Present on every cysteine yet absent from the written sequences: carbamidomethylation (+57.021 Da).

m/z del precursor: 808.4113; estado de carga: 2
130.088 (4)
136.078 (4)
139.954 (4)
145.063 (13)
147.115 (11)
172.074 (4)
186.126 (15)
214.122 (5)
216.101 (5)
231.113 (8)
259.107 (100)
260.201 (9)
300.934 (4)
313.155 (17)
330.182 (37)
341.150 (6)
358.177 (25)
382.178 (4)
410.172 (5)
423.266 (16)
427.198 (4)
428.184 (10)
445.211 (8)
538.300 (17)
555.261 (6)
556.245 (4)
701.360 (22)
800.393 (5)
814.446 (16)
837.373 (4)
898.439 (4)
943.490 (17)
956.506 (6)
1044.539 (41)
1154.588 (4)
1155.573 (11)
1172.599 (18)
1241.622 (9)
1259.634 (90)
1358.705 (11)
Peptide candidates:
#1 EMASQLGLARPWEQ | tentative
Precursor neutral mass: 1614.808 Da
Fragment matches: 956.506 y8; 1154.588 b11

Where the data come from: Experimental condition: material: bacterial cells; medium: meat simulation medium; time: exponential growth phase. Proteins were subjected to digestion with trypsin. The measurements used Q Exactive HF-X as the mass spectrometer and HCD for fragmentation.